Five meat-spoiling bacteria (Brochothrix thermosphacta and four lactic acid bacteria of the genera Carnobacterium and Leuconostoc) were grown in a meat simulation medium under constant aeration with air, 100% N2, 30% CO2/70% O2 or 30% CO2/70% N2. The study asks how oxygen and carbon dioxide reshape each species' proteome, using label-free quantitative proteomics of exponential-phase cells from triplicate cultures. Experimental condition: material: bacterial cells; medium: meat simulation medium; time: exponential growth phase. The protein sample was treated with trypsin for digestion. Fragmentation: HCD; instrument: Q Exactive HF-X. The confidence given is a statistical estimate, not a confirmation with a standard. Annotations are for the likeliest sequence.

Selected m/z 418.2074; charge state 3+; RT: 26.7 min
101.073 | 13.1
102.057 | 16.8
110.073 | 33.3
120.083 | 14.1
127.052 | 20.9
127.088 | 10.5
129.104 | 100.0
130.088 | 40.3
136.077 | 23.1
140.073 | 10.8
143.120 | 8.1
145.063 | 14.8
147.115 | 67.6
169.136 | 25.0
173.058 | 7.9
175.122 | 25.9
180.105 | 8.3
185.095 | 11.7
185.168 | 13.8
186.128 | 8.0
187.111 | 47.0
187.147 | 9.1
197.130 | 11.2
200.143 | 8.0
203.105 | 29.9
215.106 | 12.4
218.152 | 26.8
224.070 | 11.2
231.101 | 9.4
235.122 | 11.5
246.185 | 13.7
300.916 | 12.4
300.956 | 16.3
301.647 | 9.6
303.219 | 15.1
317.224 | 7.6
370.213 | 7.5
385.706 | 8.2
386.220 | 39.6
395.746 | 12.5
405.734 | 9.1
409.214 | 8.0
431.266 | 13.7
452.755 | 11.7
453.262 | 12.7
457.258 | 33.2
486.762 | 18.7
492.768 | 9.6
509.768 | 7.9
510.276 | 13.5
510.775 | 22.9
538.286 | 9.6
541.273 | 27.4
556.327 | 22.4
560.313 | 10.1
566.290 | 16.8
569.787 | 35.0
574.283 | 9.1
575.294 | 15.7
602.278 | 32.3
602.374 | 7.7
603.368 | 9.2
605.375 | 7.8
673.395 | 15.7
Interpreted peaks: 147.12 -> y1; 218.15 -> y2; 317.22 -> y3; 431.27 -> y4; 560.31 -> y5; 673.40 -> y6; 405.73 -> y7^2; 492.77 -> y9^2; 541.27 -> y10^2; 569.79 -> y11^2; 129.10 -> y1-18; 130.09 -> y1-17; 200.14 -> y2-18; 102.06 -> immonium E; 110.07 -> immonium H
Ranked matches:
1) NGN[Ammonia-loss]SSHIENVAK (0.70)